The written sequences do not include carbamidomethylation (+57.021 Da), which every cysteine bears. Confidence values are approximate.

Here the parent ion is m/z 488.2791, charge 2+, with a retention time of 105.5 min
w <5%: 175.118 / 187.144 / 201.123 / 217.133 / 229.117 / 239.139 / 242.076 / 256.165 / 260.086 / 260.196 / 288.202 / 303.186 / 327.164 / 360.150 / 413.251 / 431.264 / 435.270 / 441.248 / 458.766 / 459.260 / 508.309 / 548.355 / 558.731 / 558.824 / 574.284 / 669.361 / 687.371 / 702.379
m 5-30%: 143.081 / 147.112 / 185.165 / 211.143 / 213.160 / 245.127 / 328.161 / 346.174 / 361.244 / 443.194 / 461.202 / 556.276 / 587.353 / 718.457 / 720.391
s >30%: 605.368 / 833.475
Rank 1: (+43.01)-VLDPFTIK (prob. 0.95)
Mods: carbamylation on the N-terminus
Calculated mass: 974.5437 Da
Explained intensity: 72%
Backbone bonds with an ion: 7 of 7
Measured neutral mass: 974.544 Da
Assigned peaks:
ion	m/z
b1	143.081
y1	147.112
internal-LD-CO	201.123
internal-PF-CO	217.133
internal-LD	229.117
internal-PF	245.127
b2	256.165
y2	260.196
y5²⁺	303.186
internal-PFT	346.174
y3	361.244
internal-PFTI	459.260
internal-DPFT	461.202
y4	508.309
y5-H2O	587.353
y5	605.368
y6-H2O	702.379
y6	720.391
y7	833.475

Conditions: The sample was taken from Homo sapiens. Cleaved with trypsin. These are HCD spectra.